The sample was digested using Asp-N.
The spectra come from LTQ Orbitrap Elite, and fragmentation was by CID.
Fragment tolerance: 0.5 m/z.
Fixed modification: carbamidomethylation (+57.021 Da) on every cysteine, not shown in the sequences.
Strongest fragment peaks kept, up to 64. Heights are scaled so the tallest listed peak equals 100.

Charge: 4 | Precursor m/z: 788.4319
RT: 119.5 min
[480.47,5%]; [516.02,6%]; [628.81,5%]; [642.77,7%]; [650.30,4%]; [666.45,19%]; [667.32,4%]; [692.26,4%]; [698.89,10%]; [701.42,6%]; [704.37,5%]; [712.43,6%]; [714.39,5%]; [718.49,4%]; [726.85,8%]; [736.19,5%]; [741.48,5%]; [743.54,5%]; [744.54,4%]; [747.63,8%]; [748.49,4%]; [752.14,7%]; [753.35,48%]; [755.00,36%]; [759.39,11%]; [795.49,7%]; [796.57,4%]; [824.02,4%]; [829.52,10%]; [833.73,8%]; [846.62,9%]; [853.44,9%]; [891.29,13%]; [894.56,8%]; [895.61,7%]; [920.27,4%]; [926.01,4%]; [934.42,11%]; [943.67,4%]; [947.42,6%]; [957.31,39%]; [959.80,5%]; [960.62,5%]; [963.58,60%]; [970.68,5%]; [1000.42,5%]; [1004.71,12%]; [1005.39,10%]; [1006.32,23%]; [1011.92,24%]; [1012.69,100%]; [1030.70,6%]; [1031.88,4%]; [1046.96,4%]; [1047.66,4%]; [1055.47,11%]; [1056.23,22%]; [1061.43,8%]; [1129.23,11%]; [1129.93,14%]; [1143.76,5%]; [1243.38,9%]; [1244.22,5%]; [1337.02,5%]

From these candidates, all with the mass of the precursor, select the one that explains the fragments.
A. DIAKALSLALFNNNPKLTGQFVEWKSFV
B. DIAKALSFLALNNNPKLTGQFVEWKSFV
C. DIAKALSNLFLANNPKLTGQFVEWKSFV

Answer: B
Counting the matched b and y ions gives 20 for A, 24 for B and 18 for C.

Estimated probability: 99%
Labelled peaks: y5 = 666.45, y6 = 795.49, y7 = 894.56, y14++ = 833.73, y16++ = 947.42, y17++ = 1004.71, y18++ = 1061.43, b8 = 846.62, b10 = 1030.70, b11 = 1143.76, b14++ = 743.54, b20++ = 1055.47, b21++ = 1129.23, b21+++ = 753.35, b23++ = 1243.38, b24+++ = 891.29, b27+++ = 1011.92, b8-NH3 or b23+++ = 829.52, y27+++ or b10-H2O = 1012.69, y5 isotope = 667.32, y6 isotope = 796.57, b10 isotope = 1031.88